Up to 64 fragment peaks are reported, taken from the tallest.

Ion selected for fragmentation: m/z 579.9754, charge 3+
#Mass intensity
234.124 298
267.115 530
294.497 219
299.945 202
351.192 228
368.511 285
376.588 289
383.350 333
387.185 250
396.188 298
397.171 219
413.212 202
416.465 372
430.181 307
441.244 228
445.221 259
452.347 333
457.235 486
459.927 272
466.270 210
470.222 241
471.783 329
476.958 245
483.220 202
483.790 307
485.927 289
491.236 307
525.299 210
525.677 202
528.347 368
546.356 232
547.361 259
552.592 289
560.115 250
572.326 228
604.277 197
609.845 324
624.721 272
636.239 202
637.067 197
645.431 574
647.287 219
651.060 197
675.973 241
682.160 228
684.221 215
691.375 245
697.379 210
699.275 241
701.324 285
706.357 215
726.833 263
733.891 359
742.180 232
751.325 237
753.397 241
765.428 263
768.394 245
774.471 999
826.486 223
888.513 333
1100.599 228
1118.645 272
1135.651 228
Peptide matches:
#1 SGLAQM(+15.99)FVNEVASIKK 90%
PTMs: oxidation on M6
Molecular formula: C76H128N20O24S
Calculated monoisotopic mass: 1736.9131 Da
Share of listed intensity explained: 18%
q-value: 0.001
Measured neutral mass: 1736.904 Da
Peak assignments: 457.235 (b5), 528.347 (y5-H2O), 546.356 (y5), 604.277 (b6), 645.431 (y6), 774.471 (y7), 888.513 (y8)

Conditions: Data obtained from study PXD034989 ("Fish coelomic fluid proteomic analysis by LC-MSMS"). The enzyme used for digestion was trypsin. MS instrument: timsTOF Pro.